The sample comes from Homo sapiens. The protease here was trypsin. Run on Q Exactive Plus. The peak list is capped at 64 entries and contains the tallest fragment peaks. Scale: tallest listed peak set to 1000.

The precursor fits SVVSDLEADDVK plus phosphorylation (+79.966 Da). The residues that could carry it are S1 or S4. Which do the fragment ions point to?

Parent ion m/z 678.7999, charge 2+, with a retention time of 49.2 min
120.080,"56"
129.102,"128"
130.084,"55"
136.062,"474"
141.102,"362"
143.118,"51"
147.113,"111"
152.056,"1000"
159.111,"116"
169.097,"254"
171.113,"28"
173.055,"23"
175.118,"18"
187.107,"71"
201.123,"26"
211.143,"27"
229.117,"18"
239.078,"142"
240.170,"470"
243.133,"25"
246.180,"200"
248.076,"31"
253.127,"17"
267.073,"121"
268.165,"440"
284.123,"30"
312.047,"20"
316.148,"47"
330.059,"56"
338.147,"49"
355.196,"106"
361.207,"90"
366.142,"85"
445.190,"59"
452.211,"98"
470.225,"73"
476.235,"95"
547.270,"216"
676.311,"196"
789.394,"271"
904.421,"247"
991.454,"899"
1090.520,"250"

The modification is located at S1, i.e. S(+79.97)VVSDLEADDVK. b2 at 267.073, y9 at 991.454 and y10 at 1090.520: consistent with S1, not with S4.

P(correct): 0.99
Labelled peaks: [(147.11, "y1"), (246.18, "y2"), (361.21, "y3"), (476.24, "y4"), (547.27, "y5"), (676.31, "y6"), (789.39, "y7"), (904.42, "y8"), (991.45, "y9"), (1090.52, "y10"), (267.07, "b2"), (366.14, "b3"), (129.10, "y1-H2O"), (130.08, "y1-NH3"), (169.10, "b2-H3PO4"), (268.17, "b3-H3PO4"), (355.20, "b4-H3PO4"), (470.23, "b5-H3PO4"), (239.08, "a2"), (338.15, "a3"), (159.11, "int. VS-CO"), (187.11, "int. VS"), (201.12, "int. DL-CO"), (229.12, "int. DL"), (243.13, "int. LE"), (316.15, "int. SDL"), (445.19, "int. SDLE")]